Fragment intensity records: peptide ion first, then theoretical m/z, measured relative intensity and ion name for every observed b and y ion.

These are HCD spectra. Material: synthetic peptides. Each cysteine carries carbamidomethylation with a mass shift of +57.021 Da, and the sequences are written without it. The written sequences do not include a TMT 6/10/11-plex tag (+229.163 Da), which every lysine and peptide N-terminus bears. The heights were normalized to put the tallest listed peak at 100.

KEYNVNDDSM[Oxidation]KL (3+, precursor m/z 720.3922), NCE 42
294.218 9 b1(2+)
358.739 49 b2(2+)
440.271 27 b3(2+)
489.360 24 y2
497.292 100 b4(2+)
546.826 21 b5(2+)
587.428 9 b1
603.848 16 b6(2+)
636.395 1 y3
661.361 33 b7(2+)
716.471 8 b2
718.875 24 b8(2+)
723.427 4 y4
762.391 5 b9(2+)
838.454 4 y5
879.534 4 b3
953.481 2 y6
993.577 12 b4
1067.524 1 y7
1092.645 3 b5
1166.592 2 y8
1206.688 2 b6
1280.635 2 y9
1321.715 2 b7
1436.742 2 b8

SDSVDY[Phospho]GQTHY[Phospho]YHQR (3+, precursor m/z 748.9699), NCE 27
175.119 25 y1
303.178 29 y2
432.229 26 b2
440.236 17 y3
492.198 48 y6(2+)
542.722 43 y7(2+)
603.300 33 y4
606.751 6 y8(2+)
618.330 17 b4
635.262 15 y9(2+)
700.290 27 b10(2+)
733.357 80 b5
756.776 100 y10(2+)
814.290 13 y11(2+)
821.805 33 b11(2+)
846.329 39 y5
903.337 15 b12(2+)
907.340 24 y13(2+)
971.866 11 b13(2+)
976.386 11 b6
983.388 14 y6
1033.408 7 b7
1035.895 11 b14(2+)
1084.436 10 y7
1161.466 13 b8
1262.514 7 b9

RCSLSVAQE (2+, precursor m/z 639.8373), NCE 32
148.060 5 y1
276.119 15 y2
347.156 8 y3
373.713 4 b4(2+)
386.271 3 b1
417.229 20 b5(2+)
446.225 1 y4
466.763 35 b6(2+)
502.281 58 b7(2+)
566.311 100 b8(2+)
633.334 2 b3
746.418 4 b4
833.450 8 b5
932.518 15 b6
1003.556 25 b7
1131.614 3 b8

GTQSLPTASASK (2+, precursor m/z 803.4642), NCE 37
287.192 12 b1
376.276 25 y1
388.239 18 b2
445.761 1 y7(2+)
463.308 28 y2
516.298 32 b3
534.345 16 y3
603.330 86 b4
621.377 25 y4
692.414 16 y5
716.414 65 b5
793.462 8 y6
813.467 3 b6
890.514 100 y7
914.514 7 b7
985.552 8 b8
1003.599 9 y8
1072.584 7 b9
1090.631 9 y9
1143.621 4 b10
1218.689 3 y10
1230.653 3 b11
1319.737 2 y11

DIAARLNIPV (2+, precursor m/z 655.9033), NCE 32
215.139 100 y2
328.223 5 y3
345.197 33 b1
378.732 12 b5(2+)
427.266 2 y8(2+)
435.274 4 b6(2+)
458.281 10 b2
492.295 40 b7(2+)
529.318 9 b3
548.837 70 b8(2+)
597.364 23 b9(2+)
600.355 6 b4
711.451 2 y6
782.488 4 y7
853.525 11 y8
983.584 4 b7
1096.668 14 b8

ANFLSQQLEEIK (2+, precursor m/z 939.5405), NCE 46
301.207 56 b1
376.276 43 y1
415.250 100 b2
489.360 18 y2
562.319 69 b3
618.402 10 y3
675.403 34 b4
732.419 2 y10(2+)
747.445 7 y4
762.435 21 b5
860.529 4 y5
890.493 13 b6
988.588 1 y6
1018.552 9 b7
1131.636 2 b8
1260.679 2 b9